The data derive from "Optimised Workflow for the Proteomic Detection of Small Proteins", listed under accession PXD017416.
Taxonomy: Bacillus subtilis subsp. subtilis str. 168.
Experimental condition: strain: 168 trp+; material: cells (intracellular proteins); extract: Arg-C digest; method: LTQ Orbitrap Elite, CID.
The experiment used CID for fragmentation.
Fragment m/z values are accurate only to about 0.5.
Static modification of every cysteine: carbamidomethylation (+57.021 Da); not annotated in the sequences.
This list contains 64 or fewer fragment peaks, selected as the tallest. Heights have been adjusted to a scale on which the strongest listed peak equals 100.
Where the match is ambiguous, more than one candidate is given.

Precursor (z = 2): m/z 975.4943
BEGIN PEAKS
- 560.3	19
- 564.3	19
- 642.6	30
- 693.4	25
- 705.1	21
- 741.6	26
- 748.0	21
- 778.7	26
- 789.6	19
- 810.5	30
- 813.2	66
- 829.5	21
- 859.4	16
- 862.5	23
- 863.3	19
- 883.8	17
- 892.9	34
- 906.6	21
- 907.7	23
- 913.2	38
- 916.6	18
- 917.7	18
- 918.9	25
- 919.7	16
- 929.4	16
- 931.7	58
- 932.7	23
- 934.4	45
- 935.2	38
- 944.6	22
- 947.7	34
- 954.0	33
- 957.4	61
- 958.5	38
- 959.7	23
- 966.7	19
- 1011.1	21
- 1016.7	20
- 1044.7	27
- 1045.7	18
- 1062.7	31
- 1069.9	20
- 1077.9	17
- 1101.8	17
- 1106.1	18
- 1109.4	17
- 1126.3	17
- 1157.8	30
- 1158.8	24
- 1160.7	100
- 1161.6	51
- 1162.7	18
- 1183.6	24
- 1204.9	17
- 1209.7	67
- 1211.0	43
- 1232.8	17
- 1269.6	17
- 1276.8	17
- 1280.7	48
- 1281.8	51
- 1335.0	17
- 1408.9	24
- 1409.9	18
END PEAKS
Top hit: ILVSEKAFQQLEEEMR
P(correct): 99%
Chemical formula: C85H140N22O28S | Error: -9.6 ppm | Backbone bonds with an ion: 9 of 15 | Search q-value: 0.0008 | From protein: Uncharacterized protein YnzB (ynzB, O31807) | Protein's organism: Bacillus subtilis | Residues whose order the peaks leave open: S4-E5, Q10-L11, E13-R16
Assigned peaks:
BEGIN PEAKS
- 560.3	19 (n/a)
- 564.3	19 (y4)
- 642.6	30 (n/a)
- 693.4	25 (y5)
- 705.1	21 (y11++)
- 741.6	26 (b7)
- 748.0	21 (n/a)
- 778.7	26 (n/a)
- 789.6	19 (n/a)
- 810.5	30 (n/a)
- 813.2	66 (y13++)
- 829.5	21 (n/a)
- 859.4	16 (n/a)
- 862.5	23 (y14++)
- 863.3	19 (n/a)
- 883.8	17 (n/a)
- 892.9	34 (n/a)
- 906.6	21 (n/a)
- 907.7	23 (n/a)
- 913.2	38 (n/a)
- 916.6	18 (n/a)
- 917.7	18 (n/a)
- 918.9	25 (n/a)
- 919.7	16 (n/a)
- 929.4	16 (n/a)
- 931.7	58 (n/a)
- 932.7	23 (n/a)
- 934.4	45 (y7)
- 935.2	38 (n/a)
- 944.6	22 (n/a)
- 947.7	34 (n/a)
- 954.0	33 (n/a)
- 957.4	61 (n/a)
- 958.5	38 (n/a)
- 959.7	23 (n/a)
- 966.7	19 (prec-H2O++)
- 1011.1	21 (n/a)
- 1016.7	20 (b9)
- 1044.7	27 (n/a)
- 1045.7	18 (n/a)
- 1062.7	31 (y8)
- 1069.9	20 (n/a)
- 1077.9	17 (n/a)
- 1101.8	17 (n/a)
- 1106.1	18 (n/a)
- 1109.4	17 (n/a)
- 1126.3	17 (n/a)
- 1157.8	30 (n/a)
- 1158.8	24 (n/a)
- 1160.7	100 (n/a)
- 1161.6	51 (n/a)
- 1162.7	18 (n/a)
- 1183.6	24 (n/a)
- 1204.9	17 (n/a)
- 1209.7	67 (y9)
- 1211.0	43 (n/a)
- 1232.8	17 (n/a)
- 1269.6	17 (n/a)
- 1276.8	17 (n/a)
- 1280.7	48 (y10)
- 1281.8	51 (n/a)
- 1335.0	17 (n/a)
- 1408.9	24 (y11)
- 1409.9	18 (y11 isotope)
END PEAKS